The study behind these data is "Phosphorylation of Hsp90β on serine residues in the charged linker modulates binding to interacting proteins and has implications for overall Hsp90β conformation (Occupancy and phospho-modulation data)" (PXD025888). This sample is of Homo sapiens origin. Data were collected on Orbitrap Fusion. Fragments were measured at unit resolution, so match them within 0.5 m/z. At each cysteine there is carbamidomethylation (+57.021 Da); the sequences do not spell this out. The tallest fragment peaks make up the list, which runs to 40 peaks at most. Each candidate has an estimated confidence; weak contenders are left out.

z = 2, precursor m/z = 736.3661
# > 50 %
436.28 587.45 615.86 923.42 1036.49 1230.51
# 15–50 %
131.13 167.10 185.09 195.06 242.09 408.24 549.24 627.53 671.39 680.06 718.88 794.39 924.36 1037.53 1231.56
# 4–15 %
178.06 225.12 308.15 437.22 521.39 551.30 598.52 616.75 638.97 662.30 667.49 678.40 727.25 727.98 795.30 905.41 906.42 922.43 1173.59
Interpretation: LQGHLENEDK[Label:13C(6)15N(2)]DR[Label:13C(6)15N(4)]
Confidence: very high, 99%
Formula: C47[13C]12H96N14[15N]6O23; Calculated mass: 1470.7182 Da; Explained intensity: 77%; Source protein: Biotin--protein ligase (HLCS, P50747); Position in protein: 303-314; Species: Homo sapiens; Measured neutral mass: 1470.718 Da; Order taken from the database: N7-E8, K10-D11
Fragment assignments:
- 167.10: y1-H2O
- 185.09: y1
- 225.12: b2-NH3
- 242.09: b2
- 408.24: a4
- 436.28: y3
- 437.22: y3 13C
- 521.39: a5
- 549.24: b5
- 551.30: y4
- 587.45: y9(2+)
- 615.86: y10(2+)
- 662.30: y5-H2O
- 678.40: b6
- 680.06: y11(2+)
- 727.25: precursor-H2O(2+)
- 794.39: y6
- 795.30: y6 13C
- 905.41: y7-H2O
- 923.42: y7
- 924.36: y7 13C
- 1036.49: y8
- 1037.53: y8 13C
- 1173.59: y9
- 1230.51: y10
- 1231.56: y10 13C